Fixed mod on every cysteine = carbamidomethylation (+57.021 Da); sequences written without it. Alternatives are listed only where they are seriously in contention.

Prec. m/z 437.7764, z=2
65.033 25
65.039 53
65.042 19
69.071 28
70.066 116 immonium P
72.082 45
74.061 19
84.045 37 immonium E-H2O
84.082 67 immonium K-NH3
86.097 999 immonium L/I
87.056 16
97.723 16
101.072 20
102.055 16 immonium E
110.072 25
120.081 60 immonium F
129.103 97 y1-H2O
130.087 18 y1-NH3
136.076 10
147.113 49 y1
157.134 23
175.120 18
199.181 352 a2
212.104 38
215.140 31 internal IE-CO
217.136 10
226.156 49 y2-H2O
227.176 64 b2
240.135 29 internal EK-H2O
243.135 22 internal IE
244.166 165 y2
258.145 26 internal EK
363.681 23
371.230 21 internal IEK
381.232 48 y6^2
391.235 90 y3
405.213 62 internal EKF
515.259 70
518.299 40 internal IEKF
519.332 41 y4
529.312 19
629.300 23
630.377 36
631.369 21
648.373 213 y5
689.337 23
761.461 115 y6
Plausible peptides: {"IIEKFPK": "very strong, 99%"}
Molecular formula: C43H71N9O10
Calculated monoisotopic mass: 873.5324 Da
Mass error: +6.7 ppm
Share of listed intensity explained: 83%
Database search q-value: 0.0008
Source protein: Uncharacterized protein (NEMVEDRAFT_v1g200105, A7RPE6)
Residues: 29-35
Protein's organism: Nematostella vectensis

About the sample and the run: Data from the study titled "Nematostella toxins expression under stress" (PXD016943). Sample organism: Nematostella vectensis. Sample details: material: whole polyps (3 females pooled); strain: North Carolina population; treatment: control (20 °C, normal conditions). Protease used: trypsin. Acquired on Q Exactive with HCD.